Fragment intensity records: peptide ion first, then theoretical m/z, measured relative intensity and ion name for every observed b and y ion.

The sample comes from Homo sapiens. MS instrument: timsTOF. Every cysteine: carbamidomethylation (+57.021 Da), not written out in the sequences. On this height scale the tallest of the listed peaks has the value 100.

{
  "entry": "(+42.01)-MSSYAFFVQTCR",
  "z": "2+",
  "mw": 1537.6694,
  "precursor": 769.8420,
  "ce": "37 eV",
  "moz": [261.090, 335.150, 348.122, 436.197, 511.186, 564.256, 582.223, 663.324, 729.291, 810.393, 876.360, 957.461, 1028.498, 1191.562, 1278.594, 1365.626],
  "y": [26, 32, 69, 29, 20, 59, 83, 71, 64, 96, 23, 100, 41, 23, 24, 22],
  "ann": ["b2", "y2", "b3", "y3", "b4", "y4", "b5", "y5", "b6", "y6", "b7", "y7", "y8", "y9", "y10", "y11"]
}

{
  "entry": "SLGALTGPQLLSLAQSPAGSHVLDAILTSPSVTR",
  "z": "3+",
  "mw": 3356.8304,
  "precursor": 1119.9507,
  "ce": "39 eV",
  "moz": [442.266, 543.314, 600.335, 646.352, 860.484, 938.531, 973.568, 1018.542, 1054.061, 1110.603, 1210.661, 1379.759, 1537.858],
  "y": [72, 100, 87, 42, 48, 44, 32, 38, 49, 54, 43, 43, 40],
  "ann": ["b5", "b6", "b7", "y6", "y8", "b10", "y9", "y20 2+", "y21 2+", "y22 2+", "y24 2+", "y27 2+", "b16"]
}

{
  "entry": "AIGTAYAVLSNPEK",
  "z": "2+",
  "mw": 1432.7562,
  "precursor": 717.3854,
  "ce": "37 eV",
  "moz": [343.198, 373.208, 414.235, 487.251, 574.283, 577.298, 648.335, 687.367, 747.404, 786.436, 857.473, 860.488, 1020.536, 1091.573, 1192.621, 1249.642, 1287.658, 1362.726],
  "y": [38, 36, 32, 39, 79, 16, 25, 80, 28, 71, 100, 31, 48, 32, 16, 11, 17, 18],
  "ann": ["b4", "y3", "b5", "y4", "y5", "b6", "b7", "y6", "b8", "y7", "y8", "b9", "y9", "y10", "y11", "y12", "b13", "y13"]
}

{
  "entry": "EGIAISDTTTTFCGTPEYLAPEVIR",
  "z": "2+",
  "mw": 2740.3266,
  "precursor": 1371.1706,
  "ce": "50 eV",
  "moz": [387.271, 484.277, 516.314, 571.309, 613.367, 684.404, 787.383, 960.551, 1186.647, 1504.746],
  "y": [100, 29, 36, 24, 26, 95, 39, 49, 38, 41],
  "ann": ["y3", "b5", "y4", "b6", "y5", "y6", "b8", "y8", "y10", "y13"]
}

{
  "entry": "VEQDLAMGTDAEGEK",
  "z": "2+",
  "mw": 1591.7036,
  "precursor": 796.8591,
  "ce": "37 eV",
  "moz": [229.118, 333.177, 357.177, 472.204, 533.257, 585.288, 648.284, 656.325, 749.331, 787.365, 806.353, 844.387, 937.393, 945.435, 1008.430, 1121.514, 1236.541, 1364.600],
  "y": [49, 43, 41, 48, 40, 47, 31, 50, 62, 22, 31, 49, 100, 12, 69, 30, 34, 16],
  "ann": ["b2", "y3", "b3", "b4", "y5", "b5", "y6", "b6", "y7", "b7", "y8", "b8", "y9", "b9", "y10", "y11", "y12", "y13"]
}

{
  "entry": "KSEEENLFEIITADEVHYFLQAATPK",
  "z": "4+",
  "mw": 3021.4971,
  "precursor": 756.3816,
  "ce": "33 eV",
  "moz": [345.177, 345.213, 487.287, 553.754, 588.314, 610.296, 615.346, 637.848, 666.838, 702.370, 717.305, 717.362, 728.430, 759.883, 795.402, 830.389, 845.925, 875.499, 902.467, 959.009, 977.457, 1023.531, 1038.562, 1097.065, 1106.500, 1219.584, 1332.668],
  "y": [22, 59, 34, 39, 42, 69, 15, 51, 71, 100, 39, 47, 25, 48, 26, 31, 54, 44, 95, 30, 16, 31, 31, 59, 21, 41, 14],
  "ann": ["b3", "y3", "y5", "b9 2+", "y10 2+", "b10 2+", "y6", "y11 2+", "b11 2+", "y12 2+", "b6", "b12 2+", "y7", "y13 2+", "y14 2+", "b7", "y15 2+", "y8", "y16 2+", "y17 2+", "b8", "y18 2+", "y9", "y19 2+", "b9", "b10", "b11"]
}

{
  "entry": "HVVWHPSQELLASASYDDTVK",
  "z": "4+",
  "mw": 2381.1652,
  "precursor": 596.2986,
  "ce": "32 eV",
  "moz": [246.181, 336.203, 347.229, 414.193, 422.217, 462.256, 486.246, 522.282, 550.767, 577.283, 607.309, 641.830, 659.341, 663.851, 699.370, 706.351, 740.346, 742.886, 756.394, 827.378, 843.426, 898.415, 903.452, 971.485, 985.447, 1056.484, 1100.527, 1213.611],
  "y": [34, 36, 17, 66, 90, 62, 53, 49, 71, 15, 100, 28, 23, 60, 41, 48, 33, 27, 17, 56, 26, 40, 33, 35, 34, 50, 20, 17],
  "ann": ["y2", "b3", "y3", "y7 2+", "b7 2+", "y4", "b8 2+", "b4", "b9 2+", "y5", "b10 2+", "y12 2+", "b5", "b11 2+", "b12 2+", "y13 2+", "y6", "b13 2+", "b6", "y7", "b7", "y8", "b16 2+", "b8", "y9", "y10", "b9", "b10"]
}

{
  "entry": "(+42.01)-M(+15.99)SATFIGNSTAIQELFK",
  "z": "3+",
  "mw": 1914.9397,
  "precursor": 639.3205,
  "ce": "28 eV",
  "moz": [389.229, 407.265, 475.271, 604.320, 664.366, 777.451, 848.488, 949.535],
  "y": [72, 60, 61, 29, 37, 61, 66, 100],
  "ann": ["y6 2+", "y3", "y8 2+", "y11 2+", "y5", "y6", "y7", "y8"]
}

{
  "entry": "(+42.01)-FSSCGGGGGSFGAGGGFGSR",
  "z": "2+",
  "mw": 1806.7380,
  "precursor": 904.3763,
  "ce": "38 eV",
  "moz": [277.118, 319.172, 466.241, 523.262, 580.284, 581.202, 637.305, 638.224, 695.245, 708.342, 752.267, 765.364, 809.288, 896.320, 912.432, 999.464, 1056.486, 1100.410, 1113.507, 1170.529, 1171.447, 1227.550, 1284.572, 1285.490, 1342.512],
  "y": [35, 79, 52, 62, 65, 26, 100, 40, 90, 34, 35, 27, 22, 17, 40, 38, 24, 20, 34, 30, 40, 19, 24, 20, 55],
  "ann": ["b2", "y3", "y4", "y5", "y6", "b5", "y7", "b6", "b7", "y8", "b8", "y9", "b9", "b10", "y10", "y11", "y12", "b12", "y13", "y14", "b13", "y15", "y16", "b15", "b16"]
}

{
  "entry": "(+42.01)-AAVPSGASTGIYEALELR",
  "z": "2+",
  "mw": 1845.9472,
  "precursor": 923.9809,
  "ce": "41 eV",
  "moz": [381.213, 417.246, 530.330, 596.304, 601.367, 730.409, 841.405, 893.473, 954.489, 1006.557, 1063.578, 1117.552, 1164.626, 1251.658, 1322.695, 1379.717, 1466.749, 1563.801],
  "y": [59, 53, 32, 88, 75, 96, 63, 44, 45, 35, 100, 60, 65, 75, 33, 71, 40, 54],
  "ann": ["b4", "y3", "y4", "b7", "y5", "y6", "b10", "y7", "b11", "y8", "y9", "b12", "y10", "y11", "y12", "y13", "y14", "y15"]
}

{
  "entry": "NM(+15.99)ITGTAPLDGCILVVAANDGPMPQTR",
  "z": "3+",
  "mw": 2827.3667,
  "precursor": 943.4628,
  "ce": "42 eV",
  "moz": [262.086, 375.170, 404.225, 476.217, 501.278, 508.235, 533.239, 628.806, 634.286, 705.324, 729.371, 786.393, 791.424, 802.376, 901.420, 915.460, 1015.463, 1062.532, 1086.500, 1087.509, 1098.051, 1157.537, 1247.539, 1256.605, 1355.674, 1357.669, 1360.624, 1468.758, 1473.708, 1572.776, 1671.844],
  "y": [49, 64, 57, 42, 84, 50, 61, 71, 49, 38, 88, 100, 42, 28, 56, 28, 58, 30, 21, 96, 39, 39, 25, 17, 35, 21, 32, 36, 48, 17, 35],
  "ann": ["b2", "b3", "y3", "b4", "y4", "y9 2+", "b5", "y12 2+", "b6", "b7", "y6", "y7", "y15 2+", "b8", "y8", "b9", "y9", "y20 2+", "y10", "b11", "y21 2+", "y11", "b12", "y12", "y13", "y26 2+", "b13", "y14", "b14", "b15", "b16"]
}

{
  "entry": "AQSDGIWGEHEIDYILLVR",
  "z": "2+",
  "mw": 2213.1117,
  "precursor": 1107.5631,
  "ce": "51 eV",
  "moz": [459.183, 572.267, 758.347, 776.503, 891.530, 944.411, 1004.614, 1133.656, 1456.779],
  "y": [40, 100, 62, 35, 29, 58, 38, 35, 55],
  "ann": ["b5", "b6", "b7", "y6", "y7", "b9", "y8", "y9", "y12"]
}

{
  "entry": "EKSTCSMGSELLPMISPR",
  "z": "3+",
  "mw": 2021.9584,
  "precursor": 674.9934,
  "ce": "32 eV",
  "moz": [359.204, 484.694, 528.299, 605.758, 662.300, 700.381, 968.381, 1055.592, 1323.592],
  "y": [45, 77, 100, 82, 93, 41, 74, 65, 78],
  "ann": ["y3", "b9 2+", "y9 2+", "b11 2+", "b12 2+", "y6", "b9", "y9", "b12"]
}